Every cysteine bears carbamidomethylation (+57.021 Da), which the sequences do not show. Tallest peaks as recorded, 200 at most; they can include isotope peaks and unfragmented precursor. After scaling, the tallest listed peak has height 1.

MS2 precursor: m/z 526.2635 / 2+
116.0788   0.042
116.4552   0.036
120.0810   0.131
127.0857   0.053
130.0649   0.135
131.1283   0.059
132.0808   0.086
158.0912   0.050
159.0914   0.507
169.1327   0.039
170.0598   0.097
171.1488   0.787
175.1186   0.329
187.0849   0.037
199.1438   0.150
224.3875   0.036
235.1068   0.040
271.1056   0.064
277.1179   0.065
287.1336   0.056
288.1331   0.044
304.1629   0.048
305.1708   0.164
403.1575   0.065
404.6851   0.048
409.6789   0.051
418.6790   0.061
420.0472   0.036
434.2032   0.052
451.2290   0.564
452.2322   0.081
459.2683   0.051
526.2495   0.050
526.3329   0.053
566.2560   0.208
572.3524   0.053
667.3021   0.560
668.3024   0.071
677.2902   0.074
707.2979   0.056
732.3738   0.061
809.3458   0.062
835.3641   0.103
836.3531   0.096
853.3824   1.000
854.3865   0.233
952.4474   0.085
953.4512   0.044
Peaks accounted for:
- y1 +R, 175.12
- y2 +E, 304.16
- y3 +F, 451.23
- y4 +D, 566.26
- y5 +T, 667.30
- y6 +W, 853.38
- y7 +V, 952.45
- b2 +VV, 199.14
- y1-NH3, 158.09
- y2-NH3, 287.13
- y3-NH3, 434.20
- y6-H2O, 835.36
- y6-NH3, 836.35
- y6-NH3^2+, 418.68
- a2, 171.15
- internal FE, 277.12
- internal WT, 288.13
- internal WTD, 403.16
- immonium F, 120.08
- immonium W, 159.09
- y3 iso1, 452.23
- y5 iso1, 668.30
- y6 iso1, 854.39
- y7 iso1, 953.45
Best candidate: VVWTDFER - 0.99
Modifications: none; Formula: C49H70N12O14; Bonds covered: 7 of 7; Residues the ladder does not order: none

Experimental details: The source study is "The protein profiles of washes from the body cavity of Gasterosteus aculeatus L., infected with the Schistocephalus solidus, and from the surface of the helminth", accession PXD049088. Species in the dataset: Gasterosteus aculeatus and Schistocephalus solidus. Body cavity and worm surface washes in PBS with protease inhibitors, lyophilised, concentrated on YM-10 filters, reduced/alkylated (TCEP, chloroacetamide), trypsin digested; C18 nanoLC 90 min gradient, Q Exactive HF-X positive mode DDA. The sample: setting: wild-caught, freshwater lake. Proteins were cut into peptides with trypsin. Instrument of acquisition: Q Exactive HF-X.